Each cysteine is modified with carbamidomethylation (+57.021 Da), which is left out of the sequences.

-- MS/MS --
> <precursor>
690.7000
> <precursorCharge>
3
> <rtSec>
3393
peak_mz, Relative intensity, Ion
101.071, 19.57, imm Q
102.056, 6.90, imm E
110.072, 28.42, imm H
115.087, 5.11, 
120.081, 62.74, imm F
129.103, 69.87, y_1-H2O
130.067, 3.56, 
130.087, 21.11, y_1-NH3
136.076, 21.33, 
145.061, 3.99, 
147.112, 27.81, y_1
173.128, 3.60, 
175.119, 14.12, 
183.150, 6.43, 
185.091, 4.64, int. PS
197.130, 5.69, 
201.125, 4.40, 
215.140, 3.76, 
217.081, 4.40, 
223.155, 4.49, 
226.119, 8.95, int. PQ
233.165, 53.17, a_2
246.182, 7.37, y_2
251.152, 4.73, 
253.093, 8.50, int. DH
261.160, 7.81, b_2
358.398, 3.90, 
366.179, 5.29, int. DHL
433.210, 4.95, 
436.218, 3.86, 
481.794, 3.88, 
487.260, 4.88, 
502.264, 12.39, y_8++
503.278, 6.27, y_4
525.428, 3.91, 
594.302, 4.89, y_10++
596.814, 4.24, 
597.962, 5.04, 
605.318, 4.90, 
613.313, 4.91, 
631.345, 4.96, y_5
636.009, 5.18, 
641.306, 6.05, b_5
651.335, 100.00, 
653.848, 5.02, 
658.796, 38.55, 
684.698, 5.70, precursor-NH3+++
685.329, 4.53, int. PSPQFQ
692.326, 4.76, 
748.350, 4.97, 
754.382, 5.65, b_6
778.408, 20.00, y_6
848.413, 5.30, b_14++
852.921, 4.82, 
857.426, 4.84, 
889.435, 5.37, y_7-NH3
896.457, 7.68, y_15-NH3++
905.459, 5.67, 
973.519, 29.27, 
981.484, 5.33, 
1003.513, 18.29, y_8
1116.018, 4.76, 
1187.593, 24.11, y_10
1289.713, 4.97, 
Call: FIQDHLKPSPQFQEQVK with an M+1 precursor 0.90
Mods: none
Bond coverage: 11 of 16
Protein: 2'-5'-oligoadenylate synthase 3 (OAS3, Q9Y6K5)
Species: Homo sapiens
Order taken from the database: F1-I2, Q3-H5, P8-S9, P10-Q11

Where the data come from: Species: Homo sapiens. Experimental condition: material: peripheral blood mononuclear cells; treatment: inflammatory stimulation plus dexamethasone; extract: nuclear proteins; method: Q Exactive LC-MS/MS. Cleaved with trypsin. Peptides were fragmented with HCD.